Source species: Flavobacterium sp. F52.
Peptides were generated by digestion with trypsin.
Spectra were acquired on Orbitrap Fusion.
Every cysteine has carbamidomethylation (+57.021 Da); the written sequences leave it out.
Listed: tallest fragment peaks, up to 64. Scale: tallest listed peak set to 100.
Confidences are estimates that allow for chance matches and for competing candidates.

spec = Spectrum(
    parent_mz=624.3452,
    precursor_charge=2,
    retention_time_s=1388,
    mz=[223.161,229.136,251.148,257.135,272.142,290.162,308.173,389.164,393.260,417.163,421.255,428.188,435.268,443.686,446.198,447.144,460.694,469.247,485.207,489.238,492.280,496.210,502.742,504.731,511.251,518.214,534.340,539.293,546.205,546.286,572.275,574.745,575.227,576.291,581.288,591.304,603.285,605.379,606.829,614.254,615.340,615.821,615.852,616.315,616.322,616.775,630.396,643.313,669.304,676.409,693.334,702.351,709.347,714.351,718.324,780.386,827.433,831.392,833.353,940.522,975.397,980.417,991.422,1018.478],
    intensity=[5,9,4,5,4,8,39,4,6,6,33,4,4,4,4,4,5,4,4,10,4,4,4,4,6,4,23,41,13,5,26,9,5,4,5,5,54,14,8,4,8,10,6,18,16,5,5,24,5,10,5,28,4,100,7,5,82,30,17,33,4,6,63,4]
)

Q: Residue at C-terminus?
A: R, arginine.

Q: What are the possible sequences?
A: GIHLIAAPEGNR
Confidence: 99%

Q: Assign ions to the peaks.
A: 572.275 y(5), 643.313 y(6) +A, 714.351 y(7) +A, 827.433 y(8) +I, 940.522 y(9) +L, 539.293 y(10)^2 +H, 308.173 b(3) +GIH, 421.255 b(4) +L, 534.340 b(5) +I, 605.379 b(6) +A, 676.409 b(7) +A, 290.162 b(3)-H2O, 393.260 a(4), 615.340 prec-H2O^2, 615.821 prec-NH3^2, 251.148 internal-IH, 435.268 internal-HLIA

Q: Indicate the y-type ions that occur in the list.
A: y5, y6, y7, y8, y9 and y10.

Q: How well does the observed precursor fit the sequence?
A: The deviation from the calculated m/z of 624.3464 is -1.9 ppm.